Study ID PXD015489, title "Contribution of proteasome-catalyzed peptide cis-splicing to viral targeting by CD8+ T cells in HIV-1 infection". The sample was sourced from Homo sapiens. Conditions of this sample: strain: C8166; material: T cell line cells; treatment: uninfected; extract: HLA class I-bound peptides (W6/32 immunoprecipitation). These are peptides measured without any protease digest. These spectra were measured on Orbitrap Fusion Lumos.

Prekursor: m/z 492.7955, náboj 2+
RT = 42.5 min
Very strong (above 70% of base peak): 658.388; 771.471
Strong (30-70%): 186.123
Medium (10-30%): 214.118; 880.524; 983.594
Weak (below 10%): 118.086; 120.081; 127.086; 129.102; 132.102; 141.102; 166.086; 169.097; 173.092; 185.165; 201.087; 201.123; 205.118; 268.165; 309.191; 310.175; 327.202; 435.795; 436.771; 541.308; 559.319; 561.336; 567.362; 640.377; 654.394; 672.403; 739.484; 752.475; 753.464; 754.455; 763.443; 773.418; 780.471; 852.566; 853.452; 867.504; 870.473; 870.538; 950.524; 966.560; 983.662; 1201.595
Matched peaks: 118.086 -> y1 +V, 205.118 -> y2 +S, 561.336 -> y5 +RTV, 658.388 -> y6 +P, 771.471 -> y7 +L, 870.538 -> y8 +V, 214.118 -> b2 +NV, 327.202 -> b3 +L, 780.471 -> b7, 867.504 -> b8 +S, 640.377 -> y6-H2O, 753.464 -> y7-H2O, 309.191 -> b3-H2O, 310.175 -> b3-NH3, 763.443 -> b7-NH3, 186.123 -> a2, 752.475 -> a7, 201.123 -> int(TV), 541.308 -> int(PRTVS)
Ranking:
- NVLPRTVSV - 99%
PTMs: none; Elemental formula: C43H77N13O13; Calculated monoisotopic mass: 983.5764 Da; Precursor mass error: +0.1 ppm; Explained intensity: 80%; Bond coverage: 6 of 8; From protein: Shugoshin 1 (SGO1, Q5FBB7); Species: Homo sapiens; Observed mass: 983.576 Da; Residues whose order the peaks leave open: R5-V7